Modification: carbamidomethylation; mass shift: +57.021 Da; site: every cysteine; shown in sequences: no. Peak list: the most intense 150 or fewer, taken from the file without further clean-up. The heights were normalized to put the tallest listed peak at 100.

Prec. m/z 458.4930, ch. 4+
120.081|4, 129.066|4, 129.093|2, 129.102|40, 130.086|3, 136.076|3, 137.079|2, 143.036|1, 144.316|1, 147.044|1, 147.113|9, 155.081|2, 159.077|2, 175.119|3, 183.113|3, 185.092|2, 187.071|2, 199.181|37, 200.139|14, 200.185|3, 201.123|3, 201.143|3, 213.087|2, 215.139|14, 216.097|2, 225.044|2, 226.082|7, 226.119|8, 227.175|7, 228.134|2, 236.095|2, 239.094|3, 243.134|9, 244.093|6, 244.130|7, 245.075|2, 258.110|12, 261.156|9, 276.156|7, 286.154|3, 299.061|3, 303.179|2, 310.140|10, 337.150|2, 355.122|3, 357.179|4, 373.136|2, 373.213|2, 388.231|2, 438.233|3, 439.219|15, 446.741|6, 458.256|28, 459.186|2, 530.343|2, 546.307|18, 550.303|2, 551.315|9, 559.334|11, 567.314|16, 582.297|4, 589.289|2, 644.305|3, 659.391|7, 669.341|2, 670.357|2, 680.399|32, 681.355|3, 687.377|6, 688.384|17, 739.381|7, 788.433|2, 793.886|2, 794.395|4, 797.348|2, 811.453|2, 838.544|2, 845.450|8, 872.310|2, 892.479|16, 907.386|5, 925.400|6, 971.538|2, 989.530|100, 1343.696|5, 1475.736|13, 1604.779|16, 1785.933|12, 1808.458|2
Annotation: 129.102 (y1-H2O), 130.086 (y1-NH3), 136.076 (immonium Y), 147.113 (y1), 185.092 (int(PD-CO)), 199.181 (a2), 200.185 (a2 isotope), 213.087 (int(PD)), 215.139 (int(IE-CO)), 216.097 (int(EN-CO)), 226.082 (int(EN-H2O)), 227.175 (b2), 243.134 (int(IE)), 244.093 (int(EN)), 244.130 (int(DK)), 245.075 (int(ED)), 276.156 (y2), 310.140 (int(PPD)), 355.122 (int(ENE-H2O)), 357.179 (int(IEN)), 373.136 (int(ENE)), 373.213 (y9³⁺), 438.233 (y7-NH3²⁺), 439.219 (y3), 446.741 (y7²⁺), 551.315 (int(PPDIK)), 567.314 (y4), 680.399 (y5), 681.355 (y11²⁺), 793.886 (y13-H2O²⁺), 794.395 (y13-H2O²⁺ isotope), 892.479 (y7), 989.530 (y8), 1343.696 (y11-H2O), 1475.736 (y12), 1604.779 (y13)
Match: LIENEDKPPDIKYEK (confidence 99%)
Calculated mass: 1829.9411 Da
Mass error: +1.0 ppm
Matched intensity: 62%
Cleavages seen: 11 of 14
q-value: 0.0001
From protein: Solute carrier family 41 member 1-like isoform X1 (LOC113507740, A0A7E5X006)
Location: 28-42

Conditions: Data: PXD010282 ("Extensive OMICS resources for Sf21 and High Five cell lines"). The study covers Spodoptera frugiperda and Trichoplusia ni. Sample details: strain: High Five; material: cells; extract: tryptic peptides, high pH reversed-phase prefractionated; method: MaxQuant Andromeda peak list, HCD FTMS. Cleavage enzyme: trypsin. Charge deconvolution was applied to those fragments whose charge was readable.